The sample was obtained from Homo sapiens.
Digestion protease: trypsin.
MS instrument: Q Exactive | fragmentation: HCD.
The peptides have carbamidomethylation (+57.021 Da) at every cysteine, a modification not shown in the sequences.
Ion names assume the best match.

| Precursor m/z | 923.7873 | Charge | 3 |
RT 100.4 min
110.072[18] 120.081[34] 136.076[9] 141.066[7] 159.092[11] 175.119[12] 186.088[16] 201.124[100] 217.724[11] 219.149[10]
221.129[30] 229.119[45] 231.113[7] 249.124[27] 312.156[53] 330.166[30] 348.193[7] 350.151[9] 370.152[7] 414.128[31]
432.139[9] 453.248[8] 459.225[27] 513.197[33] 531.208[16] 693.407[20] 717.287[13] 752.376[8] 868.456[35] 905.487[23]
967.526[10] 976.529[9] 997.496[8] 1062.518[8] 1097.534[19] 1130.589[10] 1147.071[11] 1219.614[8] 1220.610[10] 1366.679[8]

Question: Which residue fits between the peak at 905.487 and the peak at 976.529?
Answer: The gap amounts to 71.042; the matching residue is alanine (A) at residue mass 71.037.

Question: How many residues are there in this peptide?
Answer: Residue count: 23.

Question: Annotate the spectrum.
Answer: 693.41 (y5), 905.49 (y7 +PD), 453.25 (y7^2), 976.53 (y8 +A), 1219.61 (y10 +NE), 1366.68 (y11 +F), 752.38 (y12^2 +H), 997.50 (y16^2), 1097.53 (y18^2 +AE), 1147.07 (y19^2 +V), 1220.61 (y20^2 +F), 229.12 (b2 +DI), 330.17 (b3 +T), 312.16 (b3-H2O), 459.23 (b4-H2O), 201.12 (a2), 221.13 (int(TF-CO)), 231.11 (int(TF-H2O)), 249.12 (int(TF)), 348.19 (int(TFV)), 110.07 (imm(H)), 120.08 (imm(F)), 136.08 (imm(Y))

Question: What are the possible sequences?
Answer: DITFVAEFLTEHFNEAPDLYNRK (99%)

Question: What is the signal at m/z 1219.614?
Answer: Assignment for m/z 1219.614: y10, i.e. the last 10 residues (NEAPDLYNRK), charge 1+.

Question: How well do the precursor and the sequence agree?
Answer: m/z (calc) = 923.7888; error = -1.6 ppm.